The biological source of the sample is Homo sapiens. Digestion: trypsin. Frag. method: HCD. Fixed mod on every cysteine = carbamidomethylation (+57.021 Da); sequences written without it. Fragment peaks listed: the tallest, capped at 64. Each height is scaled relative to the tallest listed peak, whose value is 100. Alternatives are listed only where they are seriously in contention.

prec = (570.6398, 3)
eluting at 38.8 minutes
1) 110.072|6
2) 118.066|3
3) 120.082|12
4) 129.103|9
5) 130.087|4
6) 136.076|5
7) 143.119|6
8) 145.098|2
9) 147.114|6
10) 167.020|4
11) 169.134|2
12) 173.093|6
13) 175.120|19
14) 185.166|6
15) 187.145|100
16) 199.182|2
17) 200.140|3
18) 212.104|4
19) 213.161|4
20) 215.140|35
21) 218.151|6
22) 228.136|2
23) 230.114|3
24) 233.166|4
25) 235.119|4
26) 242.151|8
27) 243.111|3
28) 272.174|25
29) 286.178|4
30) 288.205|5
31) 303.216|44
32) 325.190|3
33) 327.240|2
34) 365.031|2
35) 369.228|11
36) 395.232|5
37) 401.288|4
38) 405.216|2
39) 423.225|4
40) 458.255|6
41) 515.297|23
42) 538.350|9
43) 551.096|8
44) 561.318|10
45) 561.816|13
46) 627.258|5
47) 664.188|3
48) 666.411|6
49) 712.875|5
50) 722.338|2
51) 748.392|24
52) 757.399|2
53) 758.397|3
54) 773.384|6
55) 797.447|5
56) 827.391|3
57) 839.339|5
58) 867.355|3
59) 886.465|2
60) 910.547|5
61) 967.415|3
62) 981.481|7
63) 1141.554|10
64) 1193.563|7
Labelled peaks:
y1 175.120
y2 303.216
y4 515.297
y9 1141.554
y12^2+ 712.875
y13^2+ 748.392
b2 215.140
b3 286.178
b4-H2O 325.190
a2 187.145
int(PH) 235.119
int(LAG) 242.151
int(PHNYD) 627.258
imm(H) 110.072
imm(Y) 136.076
First choice: TLAGLLPHNYDPDKR
Estimated confidence: confident
Mods: none
Chemical formula: C76H120N22O23
Precursor mass error: +4.6 ppm
From protein: Cadherin EGF LAG seven-pass G-type receptor 2 (CELSR2, Q9HCU4)
Residues: 2254-2268
Protein's organism: Homo sapiens
Measured neutral mass: 1708.898 Da